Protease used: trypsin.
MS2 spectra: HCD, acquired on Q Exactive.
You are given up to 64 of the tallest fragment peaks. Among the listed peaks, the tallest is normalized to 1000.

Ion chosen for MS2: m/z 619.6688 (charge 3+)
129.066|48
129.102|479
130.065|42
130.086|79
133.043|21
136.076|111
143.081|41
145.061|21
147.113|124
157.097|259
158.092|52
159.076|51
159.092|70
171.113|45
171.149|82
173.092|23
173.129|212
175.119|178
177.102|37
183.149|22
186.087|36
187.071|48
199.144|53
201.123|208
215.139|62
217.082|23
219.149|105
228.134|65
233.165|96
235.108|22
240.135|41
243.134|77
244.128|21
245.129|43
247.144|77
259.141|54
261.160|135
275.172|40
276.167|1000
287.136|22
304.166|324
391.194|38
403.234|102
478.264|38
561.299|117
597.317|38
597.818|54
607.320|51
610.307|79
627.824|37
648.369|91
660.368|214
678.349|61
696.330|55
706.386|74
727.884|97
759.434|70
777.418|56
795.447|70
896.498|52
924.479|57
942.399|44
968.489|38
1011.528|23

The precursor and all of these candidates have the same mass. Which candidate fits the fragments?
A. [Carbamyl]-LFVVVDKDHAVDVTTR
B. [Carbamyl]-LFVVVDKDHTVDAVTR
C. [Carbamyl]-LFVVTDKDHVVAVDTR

Chosen: C ([Carbamyl]-LFVVTDKDHVVAVDTR). Tally of matched b and y ions: 8 for A, 10 for B and 15 for C.

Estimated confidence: 0.90
Peak assignments:
129.102,a1+
157.097,b1+
158.092,y1-NH3+
171.113,internal VA
171.149,internal VV-CO
173.129,internal VT-CO
175.119,y1+
199.144,internal VV
201.123,internal VT
217.082,internal TD
219.149,internal FV-CO
244.128,internal DK
247.144,internal FV
259.141,y2-NH3+
276.167,y2+
304.166,b2+
391.194,y3+
403.234,b3+
561.299,y5+
627.824,y11++
660.368,y6+
678.349,y12++
727.884,y13++
759.434,y7+
777.418,y14++
896.498,y8+
1011.528,y9+